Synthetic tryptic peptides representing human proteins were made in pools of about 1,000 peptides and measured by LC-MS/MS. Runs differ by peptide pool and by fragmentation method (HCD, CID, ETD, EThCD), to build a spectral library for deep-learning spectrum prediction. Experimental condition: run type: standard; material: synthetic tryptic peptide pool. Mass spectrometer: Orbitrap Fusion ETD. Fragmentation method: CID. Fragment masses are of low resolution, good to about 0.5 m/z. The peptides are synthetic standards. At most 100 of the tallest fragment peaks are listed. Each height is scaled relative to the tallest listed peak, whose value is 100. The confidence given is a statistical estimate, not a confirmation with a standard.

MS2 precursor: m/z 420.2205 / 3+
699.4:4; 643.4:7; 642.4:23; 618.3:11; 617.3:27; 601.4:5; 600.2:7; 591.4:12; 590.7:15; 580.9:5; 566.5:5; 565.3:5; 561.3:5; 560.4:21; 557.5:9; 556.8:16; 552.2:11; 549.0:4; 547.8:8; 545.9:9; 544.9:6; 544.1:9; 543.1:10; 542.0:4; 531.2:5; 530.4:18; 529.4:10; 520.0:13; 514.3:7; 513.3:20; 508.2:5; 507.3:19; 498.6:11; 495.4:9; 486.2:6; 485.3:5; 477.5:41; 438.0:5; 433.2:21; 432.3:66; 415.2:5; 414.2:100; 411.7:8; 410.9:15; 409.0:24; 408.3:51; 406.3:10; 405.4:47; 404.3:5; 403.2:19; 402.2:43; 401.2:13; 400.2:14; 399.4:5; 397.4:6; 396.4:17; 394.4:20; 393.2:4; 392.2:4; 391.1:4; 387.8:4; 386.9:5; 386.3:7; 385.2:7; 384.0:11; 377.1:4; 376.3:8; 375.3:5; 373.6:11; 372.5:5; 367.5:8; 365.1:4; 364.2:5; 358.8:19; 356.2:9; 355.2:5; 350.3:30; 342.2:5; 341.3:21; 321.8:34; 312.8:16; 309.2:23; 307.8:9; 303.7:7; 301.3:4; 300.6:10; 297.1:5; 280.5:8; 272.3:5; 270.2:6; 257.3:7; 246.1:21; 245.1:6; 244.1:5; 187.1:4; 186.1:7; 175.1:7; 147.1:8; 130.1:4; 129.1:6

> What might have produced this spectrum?
LRGGEEGQGEVK (0.99)

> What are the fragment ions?
147.1 y1 +K, 246.1 y2 +V, 375.3 y3 +E, 432.3 y4 +G, 560.4 y5 +Q, 617.3 y6 +G, 373.6 y7(2+) +E, 495.4 y10(2+) +GGE, 270.2 b2 +LR, 513.3 b5 +GGE, 642.4 b6 +E, 321.8 b6(2+), 699.4 b7 +G, 350.3 b7(2+), 507.3 b10(2+) +QGE, 556.8 b11(2+) +V, 129.1 y1-18, 405.4 b8-18(2+), 356.2 a4, 309.2 b3-18 or y6(2+), 433.2 y4 M+1, 514.3 b5 M+1, 561.3 y5 M+1, 618.3 y6 M+1, 643.4 b6 M+1